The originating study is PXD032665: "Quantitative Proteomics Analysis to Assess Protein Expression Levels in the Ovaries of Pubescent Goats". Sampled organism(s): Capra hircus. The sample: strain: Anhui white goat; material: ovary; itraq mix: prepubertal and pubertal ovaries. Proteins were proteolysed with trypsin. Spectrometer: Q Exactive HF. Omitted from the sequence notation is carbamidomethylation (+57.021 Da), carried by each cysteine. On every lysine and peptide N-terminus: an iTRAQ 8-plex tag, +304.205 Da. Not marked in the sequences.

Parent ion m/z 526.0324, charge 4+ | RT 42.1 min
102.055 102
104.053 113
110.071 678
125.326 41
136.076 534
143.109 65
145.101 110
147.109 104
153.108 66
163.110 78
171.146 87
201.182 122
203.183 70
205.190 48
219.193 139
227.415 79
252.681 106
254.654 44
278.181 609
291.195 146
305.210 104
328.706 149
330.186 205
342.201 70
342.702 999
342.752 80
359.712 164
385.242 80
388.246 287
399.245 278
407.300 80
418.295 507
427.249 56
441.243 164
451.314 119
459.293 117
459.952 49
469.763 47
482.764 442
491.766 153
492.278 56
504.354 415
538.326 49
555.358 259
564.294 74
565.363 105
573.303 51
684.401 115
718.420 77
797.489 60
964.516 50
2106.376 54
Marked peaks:
- 104.053: imm. M
- 110.071: imm. H
- 136.076: imm. Y
- 278.181: b2++
- 305.210: tag ion
- 359.712: b3++
- 418.295: b1
- 441.243: b4++
- 451.314: y1
- 482.764: b5-H2O++
- 491.766: b5++
- 555.358: b2
- 564.294: b6-H2O++
- 565.363: y2
- 573.303: b6++
- 718.420: b3
- 964.516: b5-H2O
Plausible peptides:
- IHYYTYMIM(ox)NK (more likely than not, 75%)
- IHYYTYM(ox)IMNK (less likely, 20%)
These differ only in where the modification sits.
Protein's organism: Capra hircus
Precursor neutral mass: 2100.100 Da